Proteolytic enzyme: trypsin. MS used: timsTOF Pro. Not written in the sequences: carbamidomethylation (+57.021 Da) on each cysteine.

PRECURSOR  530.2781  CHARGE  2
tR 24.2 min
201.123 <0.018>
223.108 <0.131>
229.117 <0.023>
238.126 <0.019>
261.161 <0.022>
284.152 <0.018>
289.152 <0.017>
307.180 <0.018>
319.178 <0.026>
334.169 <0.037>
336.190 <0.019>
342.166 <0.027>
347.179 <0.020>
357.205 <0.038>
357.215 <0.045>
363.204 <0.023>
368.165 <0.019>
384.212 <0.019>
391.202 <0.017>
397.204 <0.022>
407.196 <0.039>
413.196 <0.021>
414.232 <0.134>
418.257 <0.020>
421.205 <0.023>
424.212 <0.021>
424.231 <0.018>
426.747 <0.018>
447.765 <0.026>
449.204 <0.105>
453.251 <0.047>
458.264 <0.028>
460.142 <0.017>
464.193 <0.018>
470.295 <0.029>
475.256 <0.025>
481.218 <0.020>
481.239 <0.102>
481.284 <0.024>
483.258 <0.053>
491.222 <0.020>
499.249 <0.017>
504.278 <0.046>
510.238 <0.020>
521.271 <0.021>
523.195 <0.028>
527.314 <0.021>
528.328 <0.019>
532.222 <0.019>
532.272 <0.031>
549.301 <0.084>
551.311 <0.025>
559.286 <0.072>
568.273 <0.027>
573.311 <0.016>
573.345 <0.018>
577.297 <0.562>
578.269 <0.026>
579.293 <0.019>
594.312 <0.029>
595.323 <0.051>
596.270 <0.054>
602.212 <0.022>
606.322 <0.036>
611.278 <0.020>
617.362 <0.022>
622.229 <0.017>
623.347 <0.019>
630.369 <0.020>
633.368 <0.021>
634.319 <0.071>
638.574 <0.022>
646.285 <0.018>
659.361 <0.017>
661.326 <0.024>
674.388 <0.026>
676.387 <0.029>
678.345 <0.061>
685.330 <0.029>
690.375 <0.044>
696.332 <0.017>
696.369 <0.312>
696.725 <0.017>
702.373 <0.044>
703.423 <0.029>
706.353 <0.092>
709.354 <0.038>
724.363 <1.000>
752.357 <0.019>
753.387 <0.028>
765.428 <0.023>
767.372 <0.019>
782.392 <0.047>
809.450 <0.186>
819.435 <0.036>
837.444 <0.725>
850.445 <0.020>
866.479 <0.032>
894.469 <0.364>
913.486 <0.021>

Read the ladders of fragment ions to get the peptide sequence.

Converting the precursor at m/z 530.2781 (2+) to neutral mass gives 1058.542 Da.

y ions: C-terminus first, starting mass water plus a proton (19.018):
y2 223.108: +204.090 = a gap (could be F + G, in either order)
y3 336.190: +113.082 = L/I
y4 483.258: +147.068 = F
Spacing between the final y ion and MH+: 576.29 = residues left unassigned

b ions in order from the N-terminus, measured from a proton (1.007):
b 357.215: +356.208 = residues left unassigned
b 414.232: +57.017 = G
b 577.297: +163.065 = Y
b 724.363: +147.066 = F
b 837.444: +113.081 = L/I
b 894.469: +57.025 = G
How far from the last b ion to MH+ minus water? 147.07 = F

Putting the steps together: <gap 356.208>GYFLGF. This is not a full sequence. Each L may be isoleucine.

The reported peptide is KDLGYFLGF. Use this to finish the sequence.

Gap 356.208 -> KDL (356.206)
Calculated mass 1058.544 Da; observed 1058.542 Da.

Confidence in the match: 0.99
Peak assignments:
201.123 → internal-DL-CO
223.108 → y2
229.117 → internal-DL
261.161 → internal-FL
289.152 → b5++
336.190 → y3
357.215 → b3
397.204 → b4-NH3
414.232 → b4
449.204 → internal-DLGY
483.258 → y4
521.271 → p-H2O++
549.301 → a5
559.286 → b5-H2O
577.297 → b5
696.369 → a6
706.353 → b6-H2O
724.363 → b6
809.450 → a7
819.435 → b7-H2O
837.444 → b7
866.479 → a8
894.469 → b8